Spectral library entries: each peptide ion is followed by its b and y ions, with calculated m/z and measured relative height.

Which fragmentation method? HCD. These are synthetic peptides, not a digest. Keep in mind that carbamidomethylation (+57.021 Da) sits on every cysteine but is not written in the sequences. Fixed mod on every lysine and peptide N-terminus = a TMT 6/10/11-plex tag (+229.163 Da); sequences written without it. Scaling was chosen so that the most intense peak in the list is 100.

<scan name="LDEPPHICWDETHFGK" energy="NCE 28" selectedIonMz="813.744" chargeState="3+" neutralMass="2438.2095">
<ms2>
  <ion mz="343.2543" intensity="25" assignment="b1"/>
  <ion mz="359.2159" intensity="32" assignment="y4²⁺"/>
  <ion mz="376.2757" intensity="21" assignment="y1"/>
  <ion mz="409.7397" intensity="12" assignment="y5²⁺"/>
  <ion mz="433.2972" intensity="76" assignment="y2"/>
  <ion mz="458.2812" intensity="66" assignment="b2"/>
  <ion mz="459.7478" intensity="89" assignment="b6²⁺"/>
  <ion mz="474.2610" intensity="15" assignment="y6²⁺"/>
  <ion mz="516.2898" intensity="30" assignment="b7²⁺"/>
  <ion mz="531.7745" intensity="6" assignment="y7²⁺"/>
  <ion mz="580.3656" intensity="100" assignment="y3"/>
  <ion mz="587.3238" intensity="73" assignment="b3"/>
  <ion mz="596.3051" intensity="49" assignment="b8²⁺"/>
  <ion mz="624.8141" intensity="12" assignment="y8²⁺"/>
  <ion mz="684.3766" intensity="15" assignment="b4"/>
  <ion mz="689.3448" intensity="13" assignment="b9²⁺"/>
  <ion mz="704.8295" intensity="39" assignment="y9²⁺"/>
  <ion mz="717.4245" intensity="53" assignment="y4"/>
  <ion mz="746.8583" intensity="59" assignment="b10²⁺"/>
  <ion mz="761.3715" intensity="47" assignment="y10²⁺"/>
  <ion mz="811.3795" intensity="42" assignment="b11²⁺"/>
  <ion mz="818.4722" intensity="32" assignment="y5"/>
  <ion mz="829.9010" intensity="13" assignment="y11²⁺"/>
  <ion mz="861.9034" intensity="34" assignment="b12²⁺"/>
  <ion mz="878.4274" intensity="8" assignment="y12²⁺"/>
  <ion mz="918.4882" intensity="39" assignment="b6"/>
  <ion mz="926.9537" intensity="48" assignment="y13²⁺"/>
  <ion mz="930.4329" intensity="28" assignment="b13²⁺"/>
  <ion mz="947.5148" intensity="20" assignment="y6"/>
  <ion mz="991.4750" intensity="12" assignment="y14²⁺"/>
  <ion mz="1003.9670" intensity="21" assignment="b14²⁺"/>
  <ion mz="1031.5723" intensity="9" assignment="b7"/>
  <ion mz="1062.5417" intensity="16" assignment="y7"/>
  <ion mz="1248.6211" intensity="13" assignment="y8"/>
  <ion mz="1408.6517" intensity="11" assignment="y9"/>
</ms2>
</scan>

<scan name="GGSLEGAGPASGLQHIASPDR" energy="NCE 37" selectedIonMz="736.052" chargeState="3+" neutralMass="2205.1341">
<ms2>
  <ion mz="175.1190" intensity="95" assignment="y1"/>
  <ion mz="287.1917" intensity="10" assignment="b1"/>
  <ion mz="344.2131" intensity="8" assignment="b2"/>
  <ion mz="387.1987" intensity="20" assignment="y3"/>
  <ion mz="431.2452" intensity="39" assignment="b3"/>
  <ion mz="474.2307" intensity="24" assignment="y4"/>
  <ion mz="544.3292" intensity="46" assignment="b4"/>
  <ion mz="545.2678" intensity="55" assignment="y5"/>
  <ion mz="658.3519" intensity="54" assignment="y6"/>
  <ion mz="673.3718" intensity="63" assignment="b5"/>
  <ion mz="730.3933" intensity="77" assignment="b6"/>
  <ion mz="795.4108" intensity="41" assignment="y7"/>
  <ion mz="801.4304" intensity="56" assignment="b7"/>
  <ion mz="858.4518" intensity="100" assignment="b8"/>
  <ion mz="923.4694" intensity="17" assignment="y8"/>
  <ion mz="1026.5417" intensity="13" assignment="b10"/>
  <ion mz="1036.5535" intensity="9" assignment="y9"/>
  <ion mz="1093.5748" intensity="19" assignment="y10"/>
  <ion mz="1113.5737" intensity="7" assignment="b11"/>
  <ion mz="1170.5952" intensity="15" assignment="b12"/>
  <ion mz="1180.6069" intensity="20" assignment="y11"/>
  <ion mz="1251.6440" intensity="12" assignment="y12"/>
  <ion mz="1283.6793" intensity="8" assignment="b13"/>
  <ion mz="1348.6968" intensity="8" assignment="y13"/>
  <ion mz="1411.7379" intensity="9" assignment="b14"/>
</ms2>
</scan>

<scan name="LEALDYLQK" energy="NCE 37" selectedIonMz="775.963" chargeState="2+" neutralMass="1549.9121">
<ms2>
  <ion mz="343.2543" intensity="38" assignment="b1"/>
  <ion mz="376.2757" intensity="48" assignment="y1"/>
  <ion mz="472.2969" intensity="59" assignment="b2"/>
  <ion mz="504.3343" intensity="41" assignment="y2"/>
  <ion mz="543.3340" intensity="43" assignment="b3"/>
  <ion mz="617.4184" intensity="25" assignment="y3"/>
  <ion mz="656.4180" intensity="23" assignment="b4"/>
  <ion mz="771.4450" intensity="100" assignment="b5"/>
  <ion mz="780.4817" intensity="52" assignment="y4"/>
  <ion mz="895.5087" intensity="25" assignment="y5"/>
  <ion mz="934.5083" intensity="36" assignment="b6"/>
  <ion mz="1008.5927" intensity="12" assignment="y6"/>
  <ion mz="1047.5924" intensity="21" assignment="b7"/>
  <ion mz="1079.6299" intensity="16" assignment="y7"/>
  <ion mz="1175.6510" intensity="11" assignment="b8"/>
  <ion mz="1208.6724" intensity="16" assignment="y8"/>
</ms2>
</scan>

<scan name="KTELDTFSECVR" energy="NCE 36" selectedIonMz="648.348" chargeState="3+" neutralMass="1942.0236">
<ms2>
  <ion mz="175.1190" intensity="34" assignment="y1"/>
  <ion mz="274.1874" intensity="4" assignment="y2"/>
  <ion mz="294.2177" intensity="16" assignment="b1²⁺"/>
  <ion mz="344.7415" intensity="6" assignment="b2²⁺"/>
  <ion mz="409.2628" intensity="53" assignment="b3²⁺"/>
  <ion mz="434.2180" intensity="17" assignment="y3"/>
  <ion mz="523.3184" intensity="100" assignment="b5²⁺"/>
  <ion mz="563.2606" intensity="6" assignment="y4"/>
  <ion mz="573.8422" intensity="24" assignment="b6²⁺"/>
  <ion mz="587.4281" intensity="8" assignment="b1"/>
  <ion mz="647.3764" intensity="22" assignment="b7²⁺"/>
  <ion mz="650.2927" intensity="18" assignment="y5"/>
  <ion mz="690.8924" intensity="20" assignment="b8²⁺"/>
  <ion mz="755.4137" intensity="22" assignment="b9²⁺"/>
  <ion mz="797.3610" intensity="14" assignment="y6"/>
  <ion mz="817.5184" intensity="3" assignment="b3"/>
  <ion mz="835.4290" intensity="13" assignment="b10²⁺"/>
  <ion mz="884.9632" intensity="15" assignment="b11²⁺"/>
  <ion mz="898.4088" intensity="57" assignment="y7"/>
  <ion mz="1013.4357" intensity="18" assignment="y8"/>
  <ion mz="1045.6294" intensity="6" assignment="b5"/>
  <ion mz="1126.5198" intensity="17" assignment="y9"/>
  <ion mz="1255.5624" intensity="5" assignment="y10"/>
  <ion mz="1356.6100" intensity="11" assignment="y11"/>
</ms2>
</scan>

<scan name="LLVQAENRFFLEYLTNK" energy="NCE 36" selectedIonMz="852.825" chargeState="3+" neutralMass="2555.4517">
<ms2>
  <ion mz="343.2543" intensity="100" assignment="b1"/>
  <ion mz="376.2757" intensity="48" assignment="y1"/>
  <ion mz="456.3383" intensity="80" assignment="b2"/>
  <ion mz="490.3187" intensity="45" assignment="y2"/>
  <ion mz="555.4067" intensity="55" assignment="b3"/>
  <ion mz="577.3481" intensity="32" assignment="b8²⁺"/>
  <ion mz="591.3663" intensity="79" assignment="y3"/>
  <ion mz="650.8824" intensity="7" assignment="b9²⁺"/>
  <ion mz="683.4653" intensity="40" assignment="b4"/>
  <ion mz="704.4504" intensity="44" assignment="y4"/>
  <ion mz="724.4166" intensity="17" assignment="b10²⁺"/>
  <ion mz="754.5024" intensity="29" assignment="b5"/>
  <ion mz="780.4428" intensity="6" assignment="y10²⁺"/>
  <ion mz="780.9586" intensity="15" assignment="b11²⁺"/>
  <ion mz="837.4643" intensity="79" assignment="y11²⁺"/>
  <ion mz="845.4799" intensity="62" assignment="b12²⁺"/>
  <ion mz="867.5137" intensity="58" assignment="y5"/>
  <ion mz="883.5450" intensity="47" assignment="b6"/>
  <ion mz="901.9855" intensity="8" assignment="y12²⁺"/>
  <ion mz="927.0116" intensity="31" assignment="b13²⁺"/>
  <ion mz="937.5042" intensity="19" assignment="y13²⁺"/>
  <ion mz="983.5536" intensity="19" assignment="b14²⁺"/>
  <ion mz="996.5563" intensity="36" assignment="y6"/>
  <ion mz="997.5880" intensity="24" assignment="b7"/>
  <ion mz="1001.5334" intensity="34" assignment="y14²⁺"/>
  <ion mz="1034.0774" intensity="13" assignment="b15²⁺"/>
  <ion mz="1051.0676" intensity="50" assignment="y15²⁺"/>
  <ion mz="1091.0989" intensity="13" assignment="b16²⁺"/>
  <ion mz="1107.6096" intensity="66" assignment="y16²⁺"/>
  <ion mz="1109.6404" intensity="22" assignment="y7"/>
  <ion mz="1153.6891" intensity="2" assignment="b8"/>
  <ion mz="1256.7089" intensity="16" assignment="y8"/>
  <ion mz="1403.7772" intensity="18" assignment="y9"/>
  <ion mz="1447.8259" intensity="2" assignment="b10"/>
  <ion mz="1560.9099" intensity="5" assignment="b11"/>
  <ion mz="1673.9213" intensity="3" assignment="y11"/>
  <ion mz="1689.9525" intensity="7" assignment="b12"/>
  <ion mz="1853.0159" intensity="3" assignment="b13"/>
</ms2>
</scan>

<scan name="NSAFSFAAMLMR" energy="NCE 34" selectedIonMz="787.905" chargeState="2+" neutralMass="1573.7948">
<ms2>
  <ion mz="175.1190" intensity="100" assignment="y1"/>
  <ion mz="306.1594" intensity="7" assignment="y2"/>
  <ion mz="344.2131" intensity="73" assignment="b1"/>
  <ion mz="419.2435" intensity="8" assignment="y3"/>
  <ion mz="431.2452" intensity="48" assignment="b2"/>
  <ion mz="502.2823" intensity="49" assignment="b3"/>
  <ion mz="550.2840" intensity="10" assignment="y4"/>
  <ion mz="621.3211" intensity="12" assignment="y5"/>
  <ion mz="649.3507" intensity="37" assignment="b4"/>
  <ion mz="692.3582" intensity="18" assignment="y6"/>
  <ion mz="736.3827" intensity="30" assignment="b5"/>
  <ion mz="839.4266" intensity="15" assignment="y7"/>
  <ion mz="883.4511" intensity="19" assignment="b6"/>
  <ion mz="926.4587" intensity="36" assignment="y8"/>
  <ion mz="954.4882" intensity="32" assignment="b7"/>
  <ion mz="1025.5254" intensity="56" assignment="b8"/>
  <ion mz="1073.5271" intensity="36" assignment="y9"/>
  <ion mz="1144.5642" intensity="26" assignment="y10"/>
  <ion mz="1156.5658" intensity="33" assignment="b9"/>
  <ion mz="1231.5962" intensity="39" assignment="y11"/>
  <ion mz="1269.6499" intensity="12" assignment="b10"/>
</ms2>
</scan>

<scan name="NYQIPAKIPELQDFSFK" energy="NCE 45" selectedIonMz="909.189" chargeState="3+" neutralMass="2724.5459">
<ms2>
  <ion mz="344.2131" intensity="49" assignment="b1"/>
  <ion mz="376.2757" intensity="27" assignment="y1"/>
  <ion mz="507.2765" intensity="45" assignment="b2"/>
  <ion mz="523.3442" intensity="14" assignment="y2"/>
  <ion mz="610.3762" intensity="16" assignment="y3"/>
  <ion mz="635.3350" intensity="100" assignment="b3"/>
  <ion mz="637.3871" intensity="16" assignment="b7²⁺"/>
  <ion mz="693.9291" intensity="3" assignment="b8²⁺"/>
  <ion mz="748.4191" intensity="36" assignment="b4"/>
  <ion mz="757.4446" intensity="22" assignment="y4"/>
  <ion mz="845.4719" intensity="2" assignment="b5"/>
  <ion mz="872.4716" intensity="8" assignment="y5"/>
  <ion mz="916.5090" intensity="6" assignment="b6"/>
  <ion mz="989.5743" intensity="1" assignment="y13²⁺"/>
  <ion mz="1000.5301" intensity="4" assignment="y6"/>
  <ion mz="1113.6141" intensity="5" assignment="y7"/>
  <ion mz="1242.6567" intensity="1" assignment="y8"/>
  <ion mz="1273.7668" intensity="2" assignment="b7"/>
  <ion mz="1339.7096" intensity="9" assignment="y9"/>
</ms2>
</scan>

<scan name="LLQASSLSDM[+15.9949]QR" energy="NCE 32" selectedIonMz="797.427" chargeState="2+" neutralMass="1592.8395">
<ms2>
  <ion mz="175.1190" intensity="29" assignment="y1"/>
  <ion mz="303.1775" intensity="11" assignment="y2"/>
  <ion mz="343.2543" intensity="100" assignment="b1"/>
  <ion mz="450.2129" intensity="56" assignment="y3"/>
  <ion mz="456.3383" intensity="68" assignment="b2"/>
  <ion mz="565.2399" intensity="3" assignment="y4"/>
  <ion mz="584.3969" intensity="61" assignment="b3"/>
  <ion mz="652.2719" intensity="6" assignment="y5"/>
  <ion mz="655.4340" intensity="34" assignment="b4"/>
  <ion mz="742.4661" intensity="25" assignment="b5"/>
  <ion mz="829.4981" intensity="24" assignment="b6"/>
  <ion mz="852.3880" intensity="7" assignment="y7"/>
  <ion mz="939.4200" intensity="16" assignment="y8"/>
  <ion mz="942.5822" intensity="24" assignment="b7"/>
  <ion mz="1010.4572" intensity="20" assignment="y9"/>
  <ion mz="1029.6141" intensity="15" assignment="b8"/>
  <ion mz="1138.5157" intensity="21" assignment="y10"/>
  <ion mz="1144.6411" intensity="83" assignment="b9"/>
  <ion mz="1251.5997" intensity="26" assignment="y11"/>
  <ion mz="1291.6765" intensity="4" assignment="b10"/>
  <ion mz="1419.7351" intensity="4" assignment="b11"/>
</ms2>
</scan>

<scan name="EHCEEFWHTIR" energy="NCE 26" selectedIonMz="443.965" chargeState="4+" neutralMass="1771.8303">
<ms2>
  <ion mz="175.1190" intensity="16" assignment="y1"/>
  <ion mz="248.6395" intensity="48" assignment="b2²⁺"/>
  <ion mz="263.6584" intensity="30" assignment="y4²⁺"/>
  <ion mz="288.2030" intensity="16" assignment="y2"/>
  <ion mz="328.6548" intensity="19" assignment="b3²⁺"/>
  <ion mz="356.6981" intensity="8" assignment="y5²⁺"/>
  <ion mz="359.2128" intensity="41" assignment="b1"/>
  <ion mz="389.2507" intensity="100" assignment="y3"/>
  <ion mz="393.1761" intensity="26" assignment="b4²⁺"/>
  <ion mz="426.5292" intensity="24" assignment="y9³⁺"/>
  <ion mz="430.2323" intensity="13" assignment="y6²⁺"/>
  <ion mz="457.6974" intensity="77" assignment="b5²⁺"/>
  <ion mz="462.2029" intensity="12" assignment="b8³⁺"/>
  <ion mz="472.2155" intensity="4" assignment="y10³⁺"/>
  <ion mz="494.7536" intensity="13" assignment="y7²⁺"/>
  <ion mz="495.8855" intensity="6" assignment="b9³⁺"/>
  <ion mz="496.2717" intensity="57" assignment="b2"/>
  <ion mz="526.3096" intensity="59" assignment="y4"/>
  <ion mz="531.2316" intensity="34" assignment="b6²⁺"/>
  <ion mz="533.5801" intensity="2" assignment="b10³⁺"/>
  <ion mz="559.2749" intensity="17" assignment="y8²⁺"/>
  <ion mz="624.2713" intensity="6" assignment="b7²⁺"/>
  <ion mz="639.2902" intensity="33" assignment="y9²⁺"/>
  <ion mz="656.3024" intensity="3" assignment="b3"/>
  <ion mz="712.3889" intensity="15" assignment="y5"/>
  <ion mz="785.3450" intensity="2" assignment="b4"/>
  <ion mz="859.4573" intensity="9" assignment="y6"/>
  <ion mz="914.3876" intensity="6" assignment="b5"/>
  <ion mz="988.4999" intensity="6" assignment="y7"/>
  <ion mz="1061.4559" intensity="8" assignment="b6"/>
  <ion mz="1117.5425" intensity="1" assignment="y8"/>
</ms2>
</scan>

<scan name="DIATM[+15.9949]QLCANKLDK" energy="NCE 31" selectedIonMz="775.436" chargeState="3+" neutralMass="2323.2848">
<ms2>
  <ion mz="345.1971" intensity="33" assignment="b1"/>
  <ion mz="376.2757" intensity="100" assignment="y1"/>
  <ion mz="458.2812" intensity="28" assignment="b2"/>
  <ion mz="481.3260" intensity="11" assignment="y4²⁺"/>
  <ion mz="491.3027" intensity="17" assignment="y2"/>
  <ion mz="529.3184" intensity="22" assignment="b3"/>
  <ion mz="538.3474" intensity="17" assignment="y5²⁺"/>
  <ion mz="573.8660" intensity="22" assignment="y6²⁺"/>
  <ion mz="604.3867" intensity="17" assignment="y3"/>
  <ion mz="630.3660" intensity="17" assignment="b4"/>
  <ion mz="653.8813" intensity="22" assignment="y7²⁺"/>
  <ion mz="710.4233" intensity="17" assignment="y8²⁺"/>
  <ion mz="777.4014" intensity="6" assignment="b5"/>
  <ion mz="847.9703" intensity="11" assignment="y10²⁺"/>
  <ion mz="860.9600" intensity="17" assignment="b11²⁺"/>
  <ion mz="898.4941" intensity="11" assignment="y11²⁺"/>
  <ion mz="905.4600" intensity="11" assignment="b6"/>
  <ion mz="917.5020" intensity="11" assignment="b12²⁺"/>
  <ion mz="934.0127" intensity="28" assignment="y12²⁺"/>
  <ion mz="975.0154" intensity="56" assignment="b13²⁺"/>
  <ion mz="990.5547" intensity="17" assignment="y13²⁺"/>
  <ion mz="1018.5441" intensity="11" assignment="b7"/>
  <ion mz="1306.7554" intensity="17" assignment="y7"/>
</ms2>
</scan>

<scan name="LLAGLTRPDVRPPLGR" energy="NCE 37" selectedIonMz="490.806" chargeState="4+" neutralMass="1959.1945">
<ms2>
  <ion mz="175.1190" intensity="5" assignment="y1"/>
  <ion mz="232.1404" intensity="1" assignment="y2"/>
  <ion mz="270.1686" intensity="6" assignment="y5²⁺"/>
  <ion mz="343.2543" intensity="10" assignment="b1"/>
  <ion mz="348.2192" intensity="1" assignment="y6²⁺"/>
  <ion mz="397.7534" intensity="100" assignment="y7²⁺"/>
  <ion mz="442.2773" intensity="7" assignment="y4"/>
  <ion mz="456.3383" intensity="7" assignment="b2"/>
  <ion mz="474.6312" intensity="5" assignment="b11³⁺"/>
  <ion mz="477.8185" intensity="5" assignment="b7²⁺"/>
  <ion mz="503.7932" intensity="7" assignment="y9²⁺"/>
  <ion mz="527.3754" intensity="4" assignment="b3"/>
  <ion mz="539.3300" intensity="31" assignment="y5"/>
  <ion mz="539.9897" intensity="1" assignment="y15³⁺"/>
  <ion mz="583.8584" intensity="77" assignment="b9²⁺"/>
  <ion mz="596.0349" intensity="1" assignment="b15³⁺"/>
  <ion mz="633.3926" intensity="2" assignment="b10²⁺"/>
  <ion mz="697.4810" intensity="4" assignment="b5"/>
  <ion mz="798.5287" intensity="1" assignment="b6"/>
</ms2>
</scan>